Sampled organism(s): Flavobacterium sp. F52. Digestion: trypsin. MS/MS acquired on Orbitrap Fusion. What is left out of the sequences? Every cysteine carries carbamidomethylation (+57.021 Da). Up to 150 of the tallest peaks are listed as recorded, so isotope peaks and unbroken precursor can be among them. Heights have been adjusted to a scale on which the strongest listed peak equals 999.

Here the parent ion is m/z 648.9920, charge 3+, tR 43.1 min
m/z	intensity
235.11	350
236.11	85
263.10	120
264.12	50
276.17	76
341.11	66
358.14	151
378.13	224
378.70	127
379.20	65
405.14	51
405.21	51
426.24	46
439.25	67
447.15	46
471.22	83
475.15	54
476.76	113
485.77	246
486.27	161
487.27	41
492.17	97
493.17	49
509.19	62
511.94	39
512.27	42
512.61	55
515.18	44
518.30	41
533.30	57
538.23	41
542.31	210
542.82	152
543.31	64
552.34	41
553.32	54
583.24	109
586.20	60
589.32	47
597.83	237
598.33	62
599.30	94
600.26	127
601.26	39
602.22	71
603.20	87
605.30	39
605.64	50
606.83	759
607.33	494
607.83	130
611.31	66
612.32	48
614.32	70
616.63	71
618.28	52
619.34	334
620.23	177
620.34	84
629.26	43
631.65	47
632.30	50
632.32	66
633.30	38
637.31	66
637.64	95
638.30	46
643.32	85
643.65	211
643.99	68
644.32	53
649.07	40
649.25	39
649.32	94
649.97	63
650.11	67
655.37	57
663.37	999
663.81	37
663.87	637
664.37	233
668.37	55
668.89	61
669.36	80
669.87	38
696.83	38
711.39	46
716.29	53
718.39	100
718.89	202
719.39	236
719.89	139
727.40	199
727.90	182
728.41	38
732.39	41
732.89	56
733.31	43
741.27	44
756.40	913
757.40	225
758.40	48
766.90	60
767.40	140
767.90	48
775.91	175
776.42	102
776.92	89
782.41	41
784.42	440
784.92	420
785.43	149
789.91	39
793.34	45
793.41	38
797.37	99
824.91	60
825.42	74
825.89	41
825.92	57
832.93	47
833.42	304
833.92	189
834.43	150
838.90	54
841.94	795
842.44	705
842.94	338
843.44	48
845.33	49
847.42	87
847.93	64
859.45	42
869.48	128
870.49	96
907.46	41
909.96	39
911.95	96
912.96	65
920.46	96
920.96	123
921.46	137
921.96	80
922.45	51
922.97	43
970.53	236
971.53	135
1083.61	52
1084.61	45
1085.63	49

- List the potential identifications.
  DFDNQLEITIHTLETR (confidence 99%)

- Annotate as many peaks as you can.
  235.11: a2
236.11: a2 isotope
263.10: b2
276.17: y2
358.14: int(DNQ)
378.13: b3
378.70: y6(2+)
379.20: y6(2+) isotope
405.21: y3
426.24: y7-H2O(2+)
471.22: int(DNQL)
475.15: b4-NH3
476.76: y8-H2O(2+)
485.77: y8(2+)
486.27: y8(2+) isotope
492.17: b4
493.17: b4 isotope
518.30: y4
533.30: y9-H2O(2+)
542.31: y9(2+)
597.83: y10-H2O(2+)
598.33: y10-H2O(2+) isotope
602.22: b5-H2O
603.20: b5-NH3
606.83: y10(2+)
607.33: y10(2+) isotope
607.83: y10(2+) 2nd isotope
619.34: y5
620.23: b5
620.34: y5 isotope
643.32: p-NH3(3+)
663.37: y11(2+)
663.81: b11(2+)
663.87: y11(2+) isotope
664.37: y11(2+) 2nd isotope
716.29: b6-NH3
718.39: y12-H2O(2+)
718.89: y12-NH3(2+)
719.39: y12-NH3(2+) isotope
719.89: y12-NH3(2+) 2nd isotope
727.40: y12(2+)
727.90: y12(2+) isotope
728.41: y12(2+) 2nd isotope
733.31: b6
756.40: y6
757.40: y6 isotope
775.91: y13-NH3(2+)
776.42: y13-NH3(2+) isotope
776.92: y13-NH3(2+) 2nd isotope
784.42: y13(2+)
784.92: y13(2+) isotope
785.43: y13(2+) 2nd isotope
832.93: y14-H2O(2+)
833.42: y14-NH3(2+)
833.92: y14-NH3(2+) isotope
834.43: y14-NH3(2+) 2nd isotope
841.94: y14(2+)
842.44: y14(2+) isotope
842.94: y14(2+) 2nd isotope
843.44: y14(2+) 3rd isotope
845.33: b7-NH3
869.48: y7
870.49: y7 isotope
970.53: y8
971.53: y8 isotope
1083.61: y9
1084.61: y9 isotope
1085.63: y9 2nd isotope

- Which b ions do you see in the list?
  b2, b3, b4, b5, b6 and b11.

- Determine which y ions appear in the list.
  y2, y3, y4, y5, y6, y7, y8, y9, y10, y11, y12, y13 and y14.

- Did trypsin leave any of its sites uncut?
  Zero.